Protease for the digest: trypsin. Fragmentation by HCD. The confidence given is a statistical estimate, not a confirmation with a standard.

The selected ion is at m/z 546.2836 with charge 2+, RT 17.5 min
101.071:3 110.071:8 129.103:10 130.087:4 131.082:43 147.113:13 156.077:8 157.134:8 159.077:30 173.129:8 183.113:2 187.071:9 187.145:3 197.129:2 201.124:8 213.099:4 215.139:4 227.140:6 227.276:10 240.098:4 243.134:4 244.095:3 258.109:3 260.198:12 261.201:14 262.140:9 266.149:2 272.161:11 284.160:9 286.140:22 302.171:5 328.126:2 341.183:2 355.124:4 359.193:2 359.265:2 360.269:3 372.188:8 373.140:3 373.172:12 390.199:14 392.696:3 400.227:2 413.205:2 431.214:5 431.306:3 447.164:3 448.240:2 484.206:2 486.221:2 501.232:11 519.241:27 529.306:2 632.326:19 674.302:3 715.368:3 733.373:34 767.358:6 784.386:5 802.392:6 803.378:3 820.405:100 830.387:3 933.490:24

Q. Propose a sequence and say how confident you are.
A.
1. SAISTIEQDK (almost certain)

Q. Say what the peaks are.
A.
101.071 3 immonium Q
110.071 8 ?
129.103 10 y1-H2O
130.087 4 y1-NH3
131.082 43 a2
147.113 13 y1
156.077 8 ?
157.134 8 ?
159.077 30 b2
173.129 8 IS-CO internal
183.113 2 IS-H2O internal
187.071 9 ?
187.145 3 TI-CO internal
197.129 2 TI-H2O internal
201.124 8 IS internal
213.099 4 ?
215.139 4 TI internal
227.140 6 ?
227.276 10 ?
240.098 4 EQ-H2O internal
243.134 4 IE internal
244.095 3 QD internal
258.109 3 EQ internal
260.198 12 ?
261.201 14 ?
262.140 9 y2
266.149 2 ?
272.161 11 b3
284.160 9 IST-H2O internal
286.140 22 ?
302.171 5 IST internal
328.126 2 ?
341.183 2 b4-H2O
355.124 4 ?
359.193 2 b4
359.265 2 ?
360.269 3 ?
372.188 8 y3-H2O
373.140 3 ?
373.172 12 y3-NH3
390.199 14 y3
392.696 3 ?
400.227 2 ?
413.205 2 ?
431.214 5 STIE internal
431.306 3 ?
447.164 3 ?
448.240 2 ?
484.206 2 ?
486.221 2 IEQD internal
501.232 11 y4-H2O
519.241 27 y4
529.306 2 ?
632.326 19 y5
674.302 3 ?
715.368 3 y6-H2O
733.373 34 y6
767.358 6 ?
784.386 5 ?
802.392 6 y7-H2O
803.378 3 y7-NH3
820.405 100 y7
830.387 3 ?
933.490 24 y8

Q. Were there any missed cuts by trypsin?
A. No.

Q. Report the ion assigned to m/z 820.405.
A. The m/z 820.405 peak is y7, meaning the last 7 residues (STIEQDK), charge 1+.